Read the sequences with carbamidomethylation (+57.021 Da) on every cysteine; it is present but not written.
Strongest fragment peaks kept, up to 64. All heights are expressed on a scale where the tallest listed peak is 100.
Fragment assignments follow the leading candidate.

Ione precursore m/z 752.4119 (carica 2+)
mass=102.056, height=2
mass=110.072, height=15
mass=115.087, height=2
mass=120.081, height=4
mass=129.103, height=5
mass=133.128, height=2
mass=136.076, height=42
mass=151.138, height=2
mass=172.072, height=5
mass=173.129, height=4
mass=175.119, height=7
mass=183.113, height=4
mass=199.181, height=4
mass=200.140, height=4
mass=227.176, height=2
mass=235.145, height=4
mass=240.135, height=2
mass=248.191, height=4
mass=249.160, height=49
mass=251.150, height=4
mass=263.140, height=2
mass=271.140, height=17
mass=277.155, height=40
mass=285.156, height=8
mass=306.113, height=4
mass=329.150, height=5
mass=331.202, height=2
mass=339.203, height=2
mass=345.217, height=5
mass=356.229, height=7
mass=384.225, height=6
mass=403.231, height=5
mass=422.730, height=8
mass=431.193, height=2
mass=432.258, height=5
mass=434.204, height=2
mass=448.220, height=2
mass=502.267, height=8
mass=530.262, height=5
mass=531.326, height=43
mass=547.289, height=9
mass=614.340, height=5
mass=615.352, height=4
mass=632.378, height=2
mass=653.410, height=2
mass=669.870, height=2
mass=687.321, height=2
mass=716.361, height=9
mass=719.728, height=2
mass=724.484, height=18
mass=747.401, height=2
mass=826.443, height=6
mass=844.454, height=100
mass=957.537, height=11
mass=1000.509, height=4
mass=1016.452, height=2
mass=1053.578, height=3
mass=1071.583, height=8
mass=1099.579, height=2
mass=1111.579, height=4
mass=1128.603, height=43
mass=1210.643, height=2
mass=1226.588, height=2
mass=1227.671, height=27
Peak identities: 432.258: y3, 531.326: y4, 747.401: y6, 844.454: y7, 422.730: y7 2+, 957.537: y8, 1071.583: y9, 1128.603: y10, 1227.671: y11, 614.340: y11 2+, 277.155: b2, 547.289: b5, 129.103: y1-H2O, 826.443: y7-H2O, 1053.578: y9-H2O, 1111.579: y10-NH3, 530.262: b5-NH3, 249.160: a2, 172.072: internal GN, 235.145: internal YV-CO, 263.140: internal YV, 271.140: internal VGN, 285.156: internal GNL, 384.225: internal VGNL, 434.204: internal YVGN, 102.056: immonium E, 136.076: immonium Y
ID: IYVGNLPTDVREK
Conf.: 99%
Also possible: n/a
Elemental formula: C67H110N18O21
Bonds covered: 8 of 12
Protein: Serine/arginine-rich splicing factor 9 (SRSF9, Q13242)
Residues: 16-28
Precursor neutral mass: 1502.809 Da
Residues the ladder does not order: I1-Y2, T8-D9, R11-K13

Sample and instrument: Species sampled: Homo sapiens. Sample details: material: T lymphocyte nuclei; extract: TiO2 phosphopeptide enrichment; silac mix: resting vs IL-2 stimulated 5 min. The proteins were cleaved with trypsin. Fragmented by HCD.